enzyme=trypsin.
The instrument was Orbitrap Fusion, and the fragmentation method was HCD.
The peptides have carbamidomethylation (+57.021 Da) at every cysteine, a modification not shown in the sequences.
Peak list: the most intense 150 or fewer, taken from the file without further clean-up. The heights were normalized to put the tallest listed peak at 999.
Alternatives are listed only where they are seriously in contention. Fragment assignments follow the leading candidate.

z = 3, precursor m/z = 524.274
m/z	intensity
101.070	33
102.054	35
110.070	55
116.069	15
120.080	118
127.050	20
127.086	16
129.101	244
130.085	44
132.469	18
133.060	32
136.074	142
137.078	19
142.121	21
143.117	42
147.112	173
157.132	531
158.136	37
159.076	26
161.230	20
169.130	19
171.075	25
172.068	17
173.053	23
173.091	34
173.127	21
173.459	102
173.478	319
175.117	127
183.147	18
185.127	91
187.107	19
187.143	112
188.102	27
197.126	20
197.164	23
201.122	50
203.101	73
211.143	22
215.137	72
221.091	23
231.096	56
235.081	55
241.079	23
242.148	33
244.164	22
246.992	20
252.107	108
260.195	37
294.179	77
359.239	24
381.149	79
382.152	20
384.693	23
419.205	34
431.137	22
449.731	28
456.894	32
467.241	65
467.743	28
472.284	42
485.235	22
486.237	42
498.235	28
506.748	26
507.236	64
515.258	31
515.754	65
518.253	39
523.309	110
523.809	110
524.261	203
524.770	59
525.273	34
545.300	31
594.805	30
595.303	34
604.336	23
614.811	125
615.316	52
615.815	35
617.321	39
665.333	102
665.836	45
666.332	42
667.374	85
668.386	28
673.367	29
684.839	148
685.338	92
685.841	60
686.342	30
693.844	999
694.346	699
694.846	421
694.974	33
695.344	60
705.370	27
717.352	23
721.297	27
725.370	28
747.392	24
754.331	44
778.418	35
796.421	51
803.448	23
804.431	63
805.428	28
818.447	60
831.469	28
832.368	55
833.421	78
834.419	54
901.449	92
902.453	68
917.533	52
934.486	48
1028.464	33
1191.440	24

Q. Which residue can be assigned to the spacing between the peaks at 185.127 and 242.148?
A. The separation is 57.021, consistent with glycine (G) at residue mass 57.021.

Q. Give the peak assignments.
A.
175.12: y_1
359.24: y_3
545.30: y_5
901.45: y_9
614.81: y_12^2
665.33: y_13^2
693.84: y_14^2
185.13: b_2
242.15: b_3
449.73: b_9^2
684.84: y_14-18^2
157.13: a_2
102.05: imm(E)
158.14: a_2 M+1
615.32: y_12^2 M+1
615.82: y_12^2 M+2
665.84: y_13^2 M+1
666.33: y_13^2 M+2
685.34: y_14-18^2 M+1
685.84: y_14-18^2 M+2
686.34: y_14-18^2 M+3
694.35: y_14^2 M+1
694.85: y_14^2 M+2
695.34: y_14^2 M+3
902.45: y_9 M+1

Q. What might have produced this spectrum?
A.
#1 AIGTGNRPMGAGEALR - very high, 99%

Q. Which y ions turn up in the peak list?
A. y1, y3, y5, y9, y12, y13 and y14.